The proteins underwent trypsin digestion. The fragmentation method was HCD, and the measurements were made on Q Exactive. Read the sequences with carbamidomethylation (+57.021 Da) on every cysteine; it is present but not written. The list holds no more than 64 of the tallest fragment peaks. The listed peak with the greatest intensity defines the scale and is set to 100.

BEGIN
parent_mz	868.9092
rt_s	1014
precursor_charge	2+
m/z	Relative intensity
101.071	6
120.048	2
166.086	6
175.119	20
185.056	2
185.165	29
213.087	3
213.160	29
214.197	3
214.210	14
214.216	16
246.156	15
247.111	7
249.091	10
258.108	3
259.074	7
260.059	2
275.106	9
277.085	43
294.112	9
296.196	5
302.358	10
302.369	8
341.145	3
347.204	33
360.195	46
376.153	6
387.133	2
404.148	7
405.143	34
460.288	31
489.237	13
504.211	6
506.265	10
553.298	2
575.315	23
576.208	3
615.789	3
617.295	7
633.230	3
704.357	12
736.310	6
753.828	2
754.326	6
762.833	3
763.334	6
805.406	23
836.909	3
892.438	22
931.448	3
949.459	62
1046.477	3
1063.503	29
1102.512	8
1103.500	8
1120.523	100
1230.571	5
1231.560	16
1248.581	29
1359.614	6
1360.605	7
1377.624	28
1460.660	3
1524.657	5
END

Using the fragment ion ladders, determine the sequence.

The 2+ precursor at m/z 868.9092 corresponds to a neutral mass of 1735.804 Da.

For the y series, read from the C-terminus and start from water plus a proton (19.018):
y1 175.119: +156.101 = R
y2 246.156: +71.037 = A
y3 347.204: +101.048 = T
y4 460.288: +113.084 = L/I
y5 575.315: +115.027 = D
y6 704.357: +129.042 = E
y7 805.406: +101.049 = T
y8 892.438: +87.032 = S
y9 949.459: +57.021 = G
y10 1063.503: +114.044 = N
y11 1120.523: +57.020 = G
y12 1248.581: +128.058 = Q
y13 1377.624: +129.043 = E
y14 1524.657: +147.033 = M(+15.99)
End of the y ladder to MH+: 212.15 = a gap that fits L/I + V (order open)

b series (read from the N-terminus; start 1.007, a proton):
b2 213.160: +212.153 = a gap that fits L/I + V (order open)
b3 360.195: +147.035 = M(+15.99)
b4 489.237: +129.042 = E
b5 617.295: +128.058 = Q

Putting the steps together: [212.153 Da]M[Oxidation]EQGNGSTEDLTAR. This is not a full sequence. L stands for leucine or isoleucine, which have the same mass.

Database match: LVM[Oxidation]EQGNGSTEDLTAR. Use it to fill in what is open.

212.153: LV, 212.152 by calculation
Peptide mass: 1735.805 Da (calculated).

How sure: very high
Annotated peaks: {"1120.523": "y(11)", "949.459": "y(9)", "360.195": "b(3)", "277.085": "internal-M[Oxidation]E", "405.143": "internal-M[Oxidation]EQ", "347.204": "y(3)", "460.288": "y(4)", "185.165": "a(2)", "1063.503": "y(10)", "1248.581": "y(12)", "213.160": "b(2)", "1377.624": "y(13)", "805.406": "y(7)", "575.315": "y(5)", "892.438": "y(8)", "175.119": "y(1)", "1231.560": "y(12)-NH3", "246.156": "y(2)", "489.237": "b(4)", "704.357": "y(6)", "249.091": "internal-M[Oxidation]E-CO", "1103.500": "y(11)-NH3", "1102.512": "y(11)-H2O", "1360.605": "y(13)-NH3", "617.295": "b(5)", "247.111": "internal-VM[Oxidation]", "259.074": "internal-M[Oxidation]E-H2O", "376.153": "internal-VM[Oxidation]E", "1359.614": "y(13)-H2O", "504.211": "internal-VM[Oxidation]EQ", "754.326": "y(14)-NH3²⁺", "101.071": "imm. Q", "763.334": "y(14)²⁺ iso1", "1230.571": "y(12)-H2O", "1524.657": "y(14)", "296.196": "b(3)-CH4SO", "1046.477": "y(10)-NH3", "762.833": "y(14)²⁺", "836.909": "precursor-CH4SO²⁺", "615.789": "y(12)-H2O²⁺", "258.108": "internal-EQ", "931.448": "y(9)-H2O", "1460.660": "y(14)-CH4SO", "553.298": "b(5)-CH4SO", "753.828": "y(14)-H2O²⁺", "387.133": "internal-M[Oxidation]EQ-H2O"}